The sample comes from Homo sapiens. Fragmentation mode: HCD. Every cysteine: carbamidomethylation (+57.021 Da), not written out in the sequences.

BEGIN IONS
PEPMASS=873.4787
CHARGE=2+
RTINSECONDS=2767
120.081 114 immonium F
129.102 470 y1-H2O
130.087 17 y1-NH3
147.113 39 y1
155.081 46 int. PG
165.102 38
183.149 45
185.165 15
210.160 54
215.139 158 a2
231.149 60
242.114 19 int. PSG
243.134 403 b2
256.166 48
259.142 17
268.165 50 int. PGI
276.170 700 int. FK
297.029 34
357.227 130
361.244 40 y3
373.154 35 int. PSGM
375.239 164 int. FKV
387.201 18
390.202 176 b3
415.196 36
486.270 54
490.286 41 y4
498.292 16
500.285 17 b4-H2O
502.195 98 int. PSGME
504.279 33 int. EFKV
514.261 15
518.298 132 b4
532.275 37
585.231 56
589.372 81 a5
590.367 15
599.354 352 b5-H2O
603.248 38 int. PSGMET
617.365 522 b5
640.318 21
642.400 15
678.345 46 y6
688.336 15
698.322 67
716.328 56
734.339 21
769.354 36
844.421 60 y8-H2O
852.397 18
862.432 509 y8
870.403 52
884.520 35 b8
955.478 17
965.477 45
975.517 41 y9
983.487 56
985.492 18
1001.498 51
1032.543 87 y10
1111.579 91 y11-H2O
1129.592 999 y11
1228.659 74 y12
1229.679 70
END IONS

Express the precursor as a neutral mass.
Mass (neutral) 1744.943 Da, computed as (m/z − 1.00728) × 2.

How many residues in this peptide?
Residues: 16.

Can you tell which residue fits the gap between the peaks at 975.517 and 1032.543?
Delta = 57.026; match: glycine (G) (residue mass 57.021).

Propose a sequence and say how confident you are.
LEFKVPGIPSGMETLK [high, 99%]

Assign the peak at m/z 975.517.
What appears at m/z 975.517 is y9, namely the last 9 residues (IPSGMETLK), charge 1+.

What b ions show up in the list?
b2, b3, b4, b5 and b8.

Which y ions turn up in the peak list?
y1, y3, y4, y6, y8, y9, y10, y11 and y12.